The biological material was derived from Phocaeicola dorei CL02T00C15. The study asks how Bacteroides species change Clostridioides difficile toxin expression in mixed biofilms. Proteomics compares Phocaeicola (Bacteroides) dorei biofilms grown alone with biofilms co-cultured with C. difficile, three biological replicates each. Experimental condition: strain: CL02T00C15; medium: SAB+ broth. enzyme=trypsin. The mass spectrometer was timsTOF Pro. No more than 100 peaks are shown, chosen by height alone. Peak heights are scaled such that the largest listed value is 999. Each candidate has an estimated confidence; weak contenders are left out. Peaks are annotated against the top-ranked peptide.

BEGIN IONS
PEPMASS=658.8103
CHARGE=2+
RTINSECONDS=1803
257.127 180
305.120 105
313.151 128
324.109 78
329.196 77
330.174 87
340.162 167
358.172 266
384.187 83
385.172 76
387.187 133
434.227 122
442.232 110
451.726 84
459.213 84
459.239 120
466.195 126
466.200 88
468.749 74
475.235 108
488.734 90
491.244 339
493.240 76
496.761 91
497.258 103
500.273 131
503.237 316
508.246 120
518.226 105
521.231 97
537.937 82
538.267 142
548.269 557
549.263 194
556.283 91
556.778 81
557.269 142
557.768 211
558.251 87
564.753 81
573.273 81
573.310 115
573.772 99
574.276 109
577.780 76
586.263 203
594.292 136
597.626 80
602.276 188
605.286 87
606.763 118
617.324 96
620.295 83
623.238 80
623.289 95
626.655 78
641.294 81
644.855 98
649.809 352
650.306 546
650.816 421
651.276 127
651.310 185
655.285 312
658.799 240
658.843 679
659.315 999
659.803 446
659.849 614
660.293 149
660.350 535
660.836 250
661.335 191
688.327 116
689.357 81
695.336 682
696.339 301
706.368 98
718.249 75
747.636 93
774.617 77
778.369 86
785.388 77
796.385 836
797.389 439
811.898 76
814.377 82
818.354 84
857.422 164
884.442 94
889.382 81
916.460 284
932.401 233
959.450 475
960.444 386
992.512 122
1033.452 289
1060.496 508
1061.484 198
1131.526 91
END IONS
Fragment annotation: y4 434.23 | y5 491.24 | y6 548.27 | y7 695.34 | y8 796.39 | y9 959.45 | y10 1060.50 | y11 1131.53 | b4 257.13 | b5 358.17 | b6 521.23 | y8-H2O 778.37 | y11-H2O^2 557.27 | b5-H2O 340.16 | a6 493.24 | precursor-H2O^2 649.81 | precursor-NH3^2 650.31 | y7 13C 696.34 | y8 13C 797.39
Leading candidate: GGAATYTFGGTEGK
Assignment confidence: 0.99
Theoretical neutral mass: 1315.6044 Da
Matched intensity: 32%
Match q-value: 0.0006
Order not shown by the fragments: G1-A3, T11-K14
Probable second peptide in the scan: DGITNYSYEEK (2+), giving b4 387.19 | y6 818.35 | y7 932.40 | y8 1033.45